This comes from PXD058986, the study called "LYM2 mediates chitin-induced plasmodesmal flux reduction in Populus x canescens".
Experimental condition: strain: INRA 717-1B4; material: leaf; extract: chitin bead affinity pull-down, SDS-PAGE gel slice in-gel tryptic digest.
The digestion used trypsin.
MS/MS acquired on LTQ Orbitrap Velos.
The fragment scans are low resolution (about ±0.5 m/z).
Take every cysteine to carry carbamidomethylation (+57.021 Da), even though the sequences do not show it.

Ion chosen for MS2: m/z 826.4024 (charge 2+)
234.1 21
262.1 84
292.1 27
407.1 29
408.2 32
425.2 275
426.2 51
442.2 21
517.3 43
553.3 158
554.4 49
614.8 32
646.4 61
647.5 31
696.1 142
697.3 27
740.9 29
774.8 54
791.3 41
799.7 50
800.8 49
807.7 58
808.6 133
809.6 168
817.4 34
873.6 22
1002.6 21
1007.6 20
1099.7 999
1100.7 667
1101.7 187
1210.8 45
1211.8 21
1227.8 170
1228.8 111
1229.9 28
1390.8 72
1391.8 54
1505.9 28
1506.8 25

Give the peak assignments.
234.1 → a2+
262.1 → b2+
407.1 → b3-H2O+
408.2 → b3-NH3+
425.2 → b3+
426.2 → b3+ 13C
517.3 → y4+
553.3 → b4+
554.4 → b4+ 13C
646.4 → y5+
647.5 → y5+ 13C
696.1 → y11++
873.6 → y7+
1002.6 → y8+
1099.7 → y9+
1100.7 → y9+ 13C
1210.8 → y10-NH3+
1211.8 → y10-NH3+ 13C
1227.8 → y10+
1228.8 → y10+ 13C
1390.8 → y11+
1391.8 → y11+ 13C
1505.9 → b12+
1506.8 → b12+ 13C

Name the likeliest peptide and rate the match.
1. NFYQPENIEQLEK (99%)

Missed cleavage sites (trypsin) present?
None.